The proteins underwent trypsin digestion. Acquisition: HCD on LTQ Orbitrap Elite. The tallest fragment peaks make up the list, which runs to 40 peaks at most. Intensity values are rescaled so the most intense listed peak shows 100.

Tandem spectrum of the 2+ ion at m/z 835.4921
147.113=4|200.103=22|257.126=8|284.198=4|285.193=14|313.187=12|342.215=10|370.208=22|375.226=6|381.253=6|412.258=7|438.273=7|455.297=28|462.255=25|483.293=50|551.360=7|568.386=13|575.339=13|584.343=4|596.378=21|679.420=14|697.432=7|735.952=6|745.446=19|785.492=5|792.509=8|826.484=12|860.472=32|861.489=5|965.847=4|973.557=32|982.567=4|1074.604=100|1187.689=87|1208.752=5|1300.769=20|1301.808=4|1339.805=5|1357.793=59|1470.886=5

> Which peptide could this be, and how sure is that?
#1 AGALGLLTLDGIISK[Succinyl]K (confidence 90%)

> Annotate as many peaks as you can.
147.113 y1
200.103 b3
284.198 LGL internal
285.193 a4
313.187 b4
342.215 a5
370.208 b5
375.226 y2
455.297 a6
462.255 y3
483.293 b6
568.386 a7
575.339 y4
596.378 b7
679.420 b8-H2O
745.446 y6
826.484 prec-H2O++
860.472 y7
973.557 y8
982.567 b11
1074.604 y9
1187.689 y10
1300.769 y11
1357.793 y12
1470.886 y13